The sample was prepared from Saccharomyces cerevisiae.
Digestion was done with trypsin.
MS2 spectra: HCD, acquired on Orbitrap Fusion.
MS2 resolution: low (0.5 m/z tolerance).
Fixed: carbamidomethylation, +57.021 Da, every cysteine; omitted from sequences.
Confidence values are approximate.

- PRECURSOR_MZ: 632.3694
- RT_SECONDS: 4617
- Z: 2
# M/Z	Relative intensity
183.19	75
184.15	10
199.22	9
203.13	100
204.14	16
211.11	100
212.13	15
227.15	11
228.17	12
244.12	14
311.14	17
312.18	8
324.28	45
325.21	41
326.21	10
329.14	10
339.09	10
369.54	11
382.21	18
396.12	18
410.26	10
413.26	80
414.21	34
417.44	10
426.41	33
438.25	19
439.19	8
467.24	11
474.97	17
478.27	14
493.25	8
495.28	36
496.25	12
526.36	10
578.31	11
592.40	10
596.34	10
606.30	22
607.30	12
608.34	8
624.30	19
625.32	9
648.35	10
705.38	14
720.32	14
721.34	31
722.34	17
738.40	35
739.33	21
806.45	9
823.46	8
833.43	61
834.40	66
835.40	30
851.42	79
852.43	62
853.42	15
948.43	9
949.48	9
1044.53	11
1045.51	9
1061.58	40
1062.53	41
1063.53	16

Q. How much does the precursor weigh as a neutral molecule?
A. The expression (m/z − 1.00728) × 2 evaluates to 1262.724 Da.

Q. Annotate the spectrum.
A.
203.13	y2 +LA
413.26	y4 +PL
526.36	y5 +I
244.12	b3 +EGG
624.30	b7
738.40	b8 +N
851.42	b9 +I
948.43	b10 +P
1061.58	b11 +L
339.09	b4-H2O
396.12	b5-H2O
493.25	b6-H2O
606.30	b7-H2O
720.32	b8-H2O
721.34	b8-NH3
833.43	b9-H2O
834.40	b9-NH3
1044.53	b11-NH3
329.14	a4
596.34	a7
823.46	a9
625.32	b7 iso1
722.34	b8-NH3 iso1
739.33	b8 iso1
835.40	b9-NH3 iso1
1045.51	b11-NH3 iso1

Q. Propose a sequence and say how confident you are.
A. EGGLGPINIPLLA 99%